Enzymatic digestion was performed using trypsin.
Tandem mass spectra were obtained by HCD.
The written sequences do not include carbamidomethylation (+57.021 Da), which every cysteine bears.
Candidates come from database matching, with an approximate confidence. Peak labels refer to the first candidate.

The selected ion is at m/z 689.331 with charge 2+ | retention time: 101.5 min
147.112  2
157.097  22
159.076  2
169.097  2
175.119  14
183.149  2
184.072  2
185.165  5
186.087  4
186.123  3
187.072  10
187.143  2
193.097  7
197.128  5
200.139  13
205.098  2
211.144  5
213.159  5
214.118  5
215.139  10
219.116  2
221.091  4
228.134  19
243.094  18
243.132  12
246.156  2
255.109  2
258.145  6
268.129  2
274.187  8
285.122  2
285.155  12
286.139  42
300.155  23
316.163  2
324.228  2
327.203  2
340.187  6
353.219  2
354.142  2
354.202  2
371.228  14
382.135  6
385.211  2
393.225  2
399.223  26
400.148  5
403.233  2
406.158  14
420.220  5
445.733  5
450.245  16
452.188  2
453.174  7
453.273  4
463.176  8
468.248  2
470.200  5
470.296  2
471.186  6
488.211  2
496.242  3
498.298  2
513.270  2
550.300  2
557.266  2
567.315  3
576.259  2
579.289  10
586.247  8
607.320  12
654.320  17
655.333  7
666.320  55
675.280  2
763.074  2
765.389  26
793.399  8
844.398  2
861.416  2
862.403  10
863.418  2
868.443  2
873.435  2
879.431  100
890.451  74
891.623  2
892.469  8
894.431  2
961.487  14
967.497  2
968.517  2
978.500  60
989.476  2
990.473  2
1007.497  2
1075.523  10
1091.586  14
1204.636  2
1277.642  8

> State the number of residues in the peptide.
The peptide is 13 residues long.

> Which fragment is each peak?
y7 = 890.451, y8 = 961.487, y1 = 175.119, y5 = 607.320, y9 = 1075.523, y2 = 274.187, y6 = 793.399, b6-NH3 = 471.186, b6-H2O = 470.200, b5-NH3 = 400.148, y7^2+ = 445.733, b6 = 488.211, y7-NH3 = 873.435, b4-H2O = 285.122, b3-H2O = 184.072, y4 = 550.300, y3 = 403.233

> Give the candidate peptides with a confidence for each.
GSGTNAPWGFEVR (confidence 0.99)
Likely also present: VGELVNVSEGFAR/2 at m/z 688.86, with b2 = 157.097, y2 = 246.156, b3 = 286.139, y3 = 393.225, b4 = 399.223, y4 = 450.245, y5 = 579.289, y6 = 666.320, y7 = 765.389, y8 = 879.431, y9 = 978.500, y10 = 1091.586, y12 = 1277.642